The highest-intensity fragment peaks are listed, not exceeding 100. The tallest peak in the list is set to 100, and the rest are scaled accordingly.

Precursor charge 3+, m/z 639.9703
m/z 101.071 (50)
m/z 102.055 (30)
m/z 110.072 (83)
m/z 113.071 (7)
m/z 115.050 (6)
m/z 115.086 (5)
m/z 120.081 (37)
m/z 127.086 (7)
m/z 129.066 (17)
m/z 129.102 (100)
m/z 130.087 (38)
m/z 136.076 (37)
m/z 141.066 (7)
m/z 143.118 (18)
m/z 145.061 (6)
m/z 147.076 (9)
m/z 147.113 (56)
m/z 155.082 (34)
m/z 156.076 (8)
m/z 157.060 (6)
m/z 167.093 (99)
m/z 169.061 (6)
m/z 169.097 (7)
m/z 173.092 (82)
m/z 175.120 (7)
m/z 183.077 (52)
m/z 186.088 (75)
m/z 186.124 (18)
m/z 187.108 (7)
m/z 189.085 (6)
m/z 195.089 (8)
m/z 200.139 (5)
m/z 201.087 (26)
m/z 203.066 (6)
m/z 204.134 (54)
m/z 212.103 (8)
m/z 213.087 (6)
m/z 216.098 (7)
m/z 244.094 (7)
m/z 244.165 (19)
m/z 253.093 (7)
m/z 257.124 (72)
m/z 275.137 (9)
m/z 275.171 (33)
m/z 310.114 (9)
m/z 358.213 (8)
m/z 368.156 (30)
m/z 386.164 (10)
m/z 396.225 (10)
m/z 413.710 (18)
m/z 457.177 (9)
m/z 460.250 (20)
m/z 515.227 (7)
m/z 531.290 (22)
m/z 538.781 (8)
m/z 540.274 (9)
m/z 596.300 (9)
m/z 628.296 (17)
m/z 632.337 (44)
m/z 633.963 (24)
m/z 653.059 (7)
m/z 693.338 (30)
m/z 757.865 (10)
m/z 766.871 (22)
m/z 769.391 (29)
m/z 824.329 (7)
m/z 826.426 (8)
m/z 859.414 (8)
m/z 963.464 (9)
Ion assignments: y1+ +K (147.113) | y2+ +G (204.134) | y3+ +A (275.171) | y5+ +GQ (460.250) | y6+ +A (531.290) | y7+ +T (632.337) | y8+ +H (769.391) | y9+ +H[Carbamidomethyl] (963.464) | y10++ +I (538.781) | y11++ +D (596.300) | y13++ +GH (693.338) | y14++ +F (766.871) | y16++ +GQ (859.414) | b2+ +EA (201.087) | b4+ +GQ (386.164) | y1-H2O+ (129.102) | y1-NH3+ (130.087) | y2-H2O+ (186.124) | y2-NH3+ (187.108) | y14-H2O++ (757.865) | b2-H2O+ (183.077) | b4-H2O+ (368.156) | b5-H2O+ (515.227) | b8-H2O+ (824.329) | a1+ (102.055) | a2+ (173.092) | prec-H2O+++ (633.963) | internal AG (129.066) | internal GH-CO (167.093) | internal GQ (186.088) | internal GH (195.089) | internal HD (253.093) | internal AGQ (257.124) | internal GHD (310.114) | Q immonium (101.071) | H immonium (110.072) | F immonium (120.081)
Putative peptide: EAGQFGHDIH[Carbamidomethyl]HTAGQAGK [possible]; EAGQFGHDIHH[Carbamidomethyl]TAGQAGK [unlikely]
The fragments leave the site open.
Species: Homo sapiens

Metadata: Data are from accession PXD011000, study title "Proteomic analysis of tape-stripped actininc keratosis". The sample comes from Homo sapiens. The study evaluates tape stripping of the stratum corneum as a non-invasive way to profile the skin proteome in actinic keratosis. Tape strips from lesional and normal skin of five patients were analysed by label-free LC-MS/MS, each in two technical replicate injections. Tape-stripped stratum corneum; RapiGest extraction with sonication and heating, TCEP reduction, iodoacetamide alkylation, trypsin digestion, Oasis HLB desalting; label-free LC-MS/MS on Q Exactive. The proteins underwent trypsin digestion. Peptides were fragmented with HCD and the spectra were recorded on Q Exactive.